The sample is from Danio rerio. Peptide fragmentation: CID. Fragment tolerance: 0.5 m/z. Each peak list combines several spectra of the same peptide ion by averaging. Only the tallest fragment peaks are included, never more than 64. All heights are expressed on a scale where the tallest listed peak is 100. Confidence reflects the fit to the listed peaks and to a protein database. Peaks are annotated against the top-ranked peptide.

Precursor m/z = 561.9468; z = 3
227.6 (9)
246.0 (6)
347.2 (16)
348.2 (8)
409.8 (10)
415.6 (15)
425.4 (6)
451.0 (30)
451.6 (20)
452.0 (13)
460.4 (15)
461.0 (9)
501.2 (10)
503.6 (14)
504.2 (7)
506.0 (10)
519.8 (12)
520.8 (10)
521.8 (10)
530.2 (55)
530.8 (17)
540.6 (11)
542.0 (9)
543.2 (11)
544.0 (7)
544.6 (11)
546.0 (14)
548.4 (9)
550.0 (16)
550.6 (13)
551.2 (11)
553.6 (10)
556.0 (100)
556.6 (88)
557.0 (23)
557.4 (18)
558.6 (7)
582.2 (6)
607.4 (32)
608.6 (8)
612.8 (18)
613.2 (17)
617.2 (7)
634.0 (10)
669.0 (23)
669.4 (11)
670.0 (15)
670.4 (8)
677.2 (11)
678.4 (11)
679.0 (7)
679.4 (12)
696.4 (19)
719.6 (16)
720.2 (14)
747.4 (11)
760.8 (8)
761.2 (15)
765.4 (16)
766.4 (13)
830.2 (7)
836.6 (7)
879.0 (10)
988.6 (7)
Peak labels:
- 246.0: y2 +VK
- 347.2: y3 +T
- 607.4: y5 +FL
- 678.4: y6 +A
- 765.4: y7 +S
- 836.6: y8 +A
- 504.2: b9^2+
- 612.8: b11^2+ +AF
- 669.4: b12^2+ +L
- 617.2: b5-NH3
- 830.2: b7-H2O
- 530.2: b10-H2O^2+
- 460.4: y4 or b8^2+
- 747.4: b6 or y7-H2O
- 556.0: prec-H2O^3+
- 608.6: y5 13C
Match: C(cam)TQDELTASAFLTVK
How sure: almost certain
Formula: C72H118N18O26S | Calculated monoisotopic mass: 1682.8185 Da | Intensity explained: 33% | Bond coverage: 7 of 14 | Order not shown by the fragments: C1-T7, V14-K15